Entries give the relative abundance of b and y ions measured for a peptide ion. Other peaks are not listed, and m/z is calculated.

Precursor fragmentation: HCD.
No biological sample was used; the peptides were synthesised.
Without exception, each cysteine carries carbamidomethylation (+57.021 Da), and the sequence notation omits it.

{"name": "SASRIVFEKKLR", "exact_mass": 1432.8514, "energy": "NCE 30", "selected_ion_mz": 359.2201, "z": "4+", "data": [[159.076, 14, "b2"], [175.119, 17, "y1"], [201.608, 2, "b4++"], [208.653, 4, "y3++"], [272.700, 30, "y4++"], [288.203, 30, "y2"], [337.221, 2, "y5++"], [340.194, 2, "b9+++"], [396.924, 2, "y9+++"], [402.210, 6, "b4"], [410.756, 19, "y6++"], [416.298, 73, "y3"], [420.587, 7, "b11+++"], [425.935, 100, "y10+++"], [449.614, 97, "y11+++"], [460.290, 5, "y7++"], [515.294, 4, "b5"], [516.832, 5, "y8++"], [544.393, 39, "y4"], [594.882, 1, "y9++"], [614.362, 3, "b6"], [630.377, 2, "b11++"], [638.398, 3, "y10++"], [673.436, 23, "y5"], [761.430, 1, "b7"], [820.504, 11, "y6"]]}

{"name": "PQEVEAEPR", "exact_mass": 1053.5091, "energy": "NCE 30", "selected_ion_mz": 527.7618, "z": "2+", "data": [[175.119, 3, "y1"], [226.119, 59, "b2"], [272.172, 63, "y2"], [350.685, 2, "y6++"], [355.161, 33, "b3"], [401.214, 6, "y3"], [454.230, 13, "b4"], [472.251, 22, "y4"], [479.235, 5, "y8++"], [583.272, 8, "b5"], [601.294, 35, "y5"], [654.309, 3, "b6"], [700.362, 39, "y6"], [783.352, 6, "b7"], [829.405, 100, "y7"], [957.464, 30, "y8"]]}

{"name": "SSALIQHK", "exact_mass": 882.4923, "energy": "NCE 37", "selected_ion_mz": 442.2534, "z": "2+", "data": [[147.113, 24, "y1"], [175.071, 37, "b2"], [246.108, 22, "b3"], [263.161, 1, "y4++"], [284.172, 100, "y2"], [319.703, 14, "y5++"], [359.193, 9, "b4"], [398.737, 3, "y7++"], [412.230, 24, "y3"], [472.277, 4, "b5"], [525.314, 65, "y4"], [638.398, 43, "y5"], [709.436, 26, "y6"], [796.468, 5, "y7"]]}

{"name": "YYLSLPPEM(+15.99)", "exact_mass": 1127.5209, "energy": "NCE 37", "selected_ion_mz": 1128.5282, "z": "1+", "data": [[166.053, 10, "y1"], [295.096, 6, "y2"], [327.134, 20, "b2"], [392.149, 51, "y3"], [440.218, 2, "b3"], [489.201, 100, "y4"], [527.250, 2, "b4"]]}

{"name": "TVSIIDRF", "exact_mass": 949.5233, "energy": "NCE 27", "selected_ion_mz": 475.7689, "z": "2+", "data": [[166.086, 7, "y1"], [201.123, 24, "b2"], [288.155, 4, "b3"], [322.187, 4, "y2"], [437.214, 5, "y3"], [550.298, 17, "y4"], [663.382, 8, "y5"], [750.414, 100, "y6"], [785.452, 1, "b7"], [849.483, 2, "y7"]]}

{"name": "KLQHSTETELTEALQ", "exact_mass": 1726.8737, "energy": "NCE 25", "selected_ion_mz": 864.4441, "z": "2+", "data": [[147.076, 20, "y1"], [260.160, 20, "y2"], [331.198, 5, "y3"], [370.245, 2, "b3"], [460.240, 3, "y4"], [507.304, 2, "b4"], [527.762, 3, "b9++"], [561.288, 4, "y5"], [584.304, 8, "b10++"], [594.336, 2, "b5"], [634.828, 9, "b11++"], [674.372, 2, "y6"], [695.383, 1, "b6"], [699.349, 31, "b12++"], [734.868, 100, "b13++"], [791.410, 53, "b14++"], [824.426, 3, "b7"], [925.474, 2, "b8"], [1054.516, 5, "b9"], [1167.600, 9, "b10"], [1268.648, 4, "b11"], [1397.691, 4, "b12"], [1468.728, 7, "b13"], [1581.812, 2, "b14"]]}

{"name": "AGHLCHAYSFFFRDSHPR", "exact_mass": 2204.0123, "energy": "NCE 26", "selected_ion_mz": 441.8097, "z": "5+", "data": [[129.066, 4, "b2"], [136.589, 15, "y2++"], [175.119, 15, "y1"], [205.119, 4, "y3++"], [248.635, 45, "y4++"], [266.125, 17, "b3"], [272.172, 100, "y2"], [338.653, 39, "b6++"], [354.514, 3, "y8+++"], [374.171, 25, "b7++"], [379.209, 5, "b4"], [384.199, 2, "y6++"], [403.537, 3, "y9+++"], [432.548, 7, "y10+++"], [455.703, 11, "b8++"], [457.733, 25, "y7++"], [486.902, 10, "y11+++"], [496.263, 9, "y4"], [499.219, 10, "b9++"], [510.581, 3, "y12+++"], [531.267, 41, "y8++"], [539.240, 6, "b5"], [556.267, 10, "y13+++"], [570.593, 23, "b14+++"], [572.753, 2, "b10++"], [599.604, 10, "b15+++"], [604.802, 34, "y9++"], [609.611, 9, "y14+++"], [611.290, 2, "y5"], [645.290, 2, "b16+++"], [647.306, 6, "y15+++"], [648.318, 85, "y10++"], [676.298, 9, "b6"], [729.849, 23, "y11++"], [747.336, 3, "b7"], [765.368, 9, "y12++"]]}

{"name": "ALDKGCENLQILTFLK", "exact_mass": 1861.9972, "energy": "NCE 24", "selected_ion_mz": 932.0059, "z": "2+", "data": [[147.113, 32, "y1"], [185.128, 15, "b2"], [260.197, 50, "y2"], [300.155, 21, "b3"], [407.265, 54, "y3"], [428.250, 40, "b4"], [485.272, 26, "b5"], [508.313, 75, "y4"], [565.269, 15, "b10++"], [621.397, 63, "y5"], [621.811, 19, "b11++"], [645.302, 15, "b6"], [678.353, 11, "b12++"], [728.877, 21, "b13++"], [734.481, 30, "y6"], [774.345, 24, "b7"], [782.432, 93, "y13++"], [802.411, 9, "b14++"], [839.945, 100, "y14++"], [862.540, 35, "y7"], [888.388, 10, "b8"], [896.487, 15, "y15++"], [975.624, 17, "y8"], [1001.472, 18, "b9"], [1089.667, 28, "y9"], [1129.531, 21, "b10"], [1218.709, 26, "y10"], [1242.615, 29, "b11"], [1355.699, 22, "b12"], [1378.740, 22, "y11"], [1435.761, 89, "y12"], [1456.746, 18, "b13"], [1563.856, 4, "y13"], [1603.815, 13, "b14"], [1716.899, 11, "b15"]]}

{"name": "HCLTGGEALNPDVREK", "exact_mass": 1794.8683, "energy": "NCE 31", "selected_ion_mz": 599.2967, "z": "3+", "data": [[147.113, 3, "y1"], [266.166, 3, "y4++"], [298.097, 13, "b2"], [313.639, 2, "b6++"], [372.206, 47, "y6++"], [378.161, 12, "b7++"], [411.181, 5, "b3"], [413.679, 12, "b8++"], [429.227, 15, "y7++"], [432.257, 3, "y3"], [470.221, 1, "b9++"], [485.769, 3, "y8++"], [512.229, 7, "b4"], [521.288, 1, "y9++"], [531.325, 40, "y4"], [569.250, 4, "b5"], [626.271, 10, "b6"], [642.831, 1, "y12++"], [646.352, 11, "y5"], [693.355, 4, "y13++"], [743.405, 100, "y6"], [749.897, 7, "y14++"], [755.314, 59, "b7"], [826.351, 99, "b8"], [829.912, 7, "y15++"], [857.448, 46, "y7"], [939.435, 23, "b9"], [970.532, 9, "y8"], [1041.569, 2, "y9"], [1053.478, 8, "b10"]]}

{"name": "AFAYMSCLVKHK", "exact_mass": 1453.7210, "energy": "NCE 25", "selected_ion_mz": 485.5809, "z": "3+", "data": [[147.113, 3, "y1"], [219.113, 22, "b2"], [284.172, 4, "y2"], [290.150, 5, "b3"], [412.267, 2, "y3"], [436.245, 3, "y7++"], [501.765, 12, "y8++"], [511.335, 1, "y4"], [583.296, 27, "y9++"], [618.815, 100, "y10++"], [654.815, 1, "b11++"], [692.349, 8, "y11++"], [784.450, 1, "y6"], [871.482, 6, "y7"], [1002.522, 4, "y8"]]}

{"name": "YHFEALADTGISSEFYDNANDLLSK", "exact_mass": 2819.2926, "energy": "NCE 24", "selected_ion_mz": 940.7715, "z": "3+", "data": [[147.113, 15, "y1"], [234.145, 55, "y2"], [301.130, 9, "b2"], [347.229, 35, "y3"], [460.313, 15, "y4"], [553.251, 12, "b10++"], [609.793, 16, "b11++"], [648.278, 11, "b5"], [650.314, 15, "y11++"], [653.309, 11, "b12++"], [689.383, 35, "y6"], [760.420, 28, "y7"], [761.362, 58, "b6"], [832.399, 33, "b7"], [834.881, 9, "b15++"], [874.463, 39, "y8"], [947.426, 30, "b8"], [989.490, 95, "y9"], [1048.473, 28, "b9"], [1105.495, 71, "b10"], [1152.553, 100, "y10"], [1181.001, 15, "b21++"], [1218.579, 59, "b11"], [1299.622, 69, "y11"], [1305.611, 29, "b12"], [1521.686, 14, "b14"], [1602.728, 33, "y14"]]}

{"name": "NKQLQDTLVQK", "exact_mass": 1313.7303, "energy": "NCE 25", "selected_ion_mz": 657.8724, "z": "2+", "data": [[147.113, 33, "y1"], [243.145, 100, "b2"], [275.171, 67, "y2"], [371.204, 67, "b3"], [374.240, 33, "y3"], [484.288, 33, "b4"], [588.372, 50, "y5"], [600.851, 50, "y10++"], [703.398, 33, "y6"], [727.373, 33, "b6"], [831.457, 50, "y7"], [941.505, 17, "b8"], [944.541, 83, "y8"], [1040.573, 33, "b9"], [1072.600, 83, "y9"]]}